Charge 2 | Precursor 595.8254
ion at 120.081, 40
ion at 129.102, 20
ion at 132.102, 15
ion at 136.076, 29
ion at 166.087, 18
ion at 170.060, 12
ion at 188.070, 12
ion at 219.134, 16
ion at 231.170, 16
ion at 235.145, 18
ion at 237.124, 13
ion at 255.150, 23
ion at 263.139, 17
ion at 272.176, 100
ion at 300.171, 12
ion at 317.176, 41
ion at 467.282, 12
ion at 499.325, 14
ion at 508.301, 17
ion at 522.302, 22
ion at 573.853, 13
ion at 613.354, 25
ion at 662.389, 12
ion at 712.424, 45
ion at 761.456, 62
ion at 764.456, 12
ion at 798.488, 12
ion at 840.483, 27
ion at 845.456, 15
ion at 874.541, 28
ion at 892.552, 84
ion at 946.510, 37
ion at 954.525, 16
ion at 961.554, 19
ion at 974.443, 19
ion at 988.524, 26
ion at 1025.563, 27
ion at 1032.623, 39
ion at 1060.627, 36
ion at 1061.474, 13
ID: KELELVQNAF
Confidence: 0.99
Molecular formula: C54H87N13O17 | Monoisotopic mass: 1189.6343 Da | Cleavages seen: 5 of 9 | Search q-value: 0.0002 | Protein: Geranylgeranyl transferase type-2 subunit alpha (RABGGTA, Q92696) | Protein positions: 210-219 | Neutral mass: 1189.636 Da
Interpreted peaks: [(120.081, "F immonium"), (166.087, "y1"), (237.124, "y2"), (613.354, "b5"), (712.424, "b6"), (840.483, "b7"), (954.525, "b8"), (1025.563, "b9")]

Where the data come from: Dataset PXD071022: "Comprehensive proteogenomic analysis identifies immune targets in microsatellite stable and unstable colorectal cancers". The sample was sourced from Homo sapiens. Conditions of this sample: material: primary tumor tissue (large intestine); clinical group: colorectal adenocarcinoma; extract: HLA class I peptides (W6/32 immunoprecipitation). The peptides were not produced by a protease digestion step. MS used: Orbitrap Ascend.